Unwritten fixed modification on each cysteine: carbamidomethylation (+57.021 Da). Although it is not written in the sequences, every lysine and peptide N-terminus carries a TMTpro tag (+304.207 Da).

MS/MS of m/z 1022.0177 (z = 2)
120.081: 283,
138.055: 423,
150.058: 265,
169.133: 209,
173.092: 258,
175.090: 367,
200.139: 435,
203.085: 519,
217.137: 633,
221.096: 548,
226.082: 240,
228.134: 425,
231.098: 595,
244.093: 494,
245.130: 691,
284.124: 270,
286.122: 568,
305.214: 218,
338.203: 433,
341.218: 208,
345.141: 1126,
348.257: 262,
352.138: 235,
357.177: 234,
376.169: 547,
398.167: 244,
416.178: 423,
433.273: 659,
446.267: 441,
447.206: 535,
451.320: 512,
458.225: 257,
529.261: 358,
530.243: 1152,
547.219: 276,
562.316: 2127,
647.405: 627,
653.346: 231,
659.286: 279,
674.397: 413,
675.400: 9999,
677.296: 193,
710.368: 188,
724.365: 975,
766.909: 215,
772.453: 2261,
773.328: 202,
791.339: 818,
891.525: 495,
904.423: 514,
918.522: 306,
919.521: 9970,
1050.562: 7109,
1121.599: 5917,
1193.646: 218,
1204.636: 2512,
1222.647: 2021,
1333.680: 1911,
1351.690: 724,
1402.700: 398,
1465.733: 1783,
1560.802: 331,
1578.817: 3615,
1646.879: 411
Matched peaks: y1 +M (150.058); y2 +A (221.096); y3 +M (352.138); b1 +Q (433.273); b2 +E (562.316); b3 +L (675.400); b4 +P (772.453); b5 +F (919.521); b6 +M (1050.562); b7 +A (1121.599); b8 +T (1222.647); b9 +E (1351.690); b10 +N (1465.733); b11 +I (1578.817); y2-18 (203.085); y4-18 (447.206); y8-18 (904.423); b8-18 (1204.636); b9-18 (1333.680); b11-18 (1560.802); a3 (647.405); a5 (891.525); int. AT (173.092); int. NI-28 (200.139); int. EN-18 (226.082); int. NI (228.134); int. TE (231.098); int. EN (244.093); int. PF (245.130); int. NII (341.218); int. TEN (345.141); int. ENI (357.177); int. PFM (376.169); int. ATEN (416.178); int. TENI (458.225); int. PFMATE (677.296); imm(F) (120.081); cleaved tag (305.214)
Best hit: QELPFMATENIIMAM (99%)
Mods: only the fixed ones
Formula: C84[13C]7H148N18[15N]2O26S3
Share of listed intensity explained: 85%
Protein match: Adenylosuccinate lyase (Adsl, A6HSY1)
Position in protein: 375-389
Residues whose order the peaks leave open: none

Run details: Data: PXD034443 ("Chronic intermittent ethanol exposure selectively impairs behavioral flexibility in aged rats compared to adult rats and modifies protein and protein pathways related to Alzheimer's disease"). Sample species: Rattus norvegicus. Experimental condition: material: hippocampus; time: young adult (8 weeks old at start); tmt mix: ethanol gavage and water gavage rats; fraction: 3. The digestion used trypsin. Data were collected on Q Exactive HF.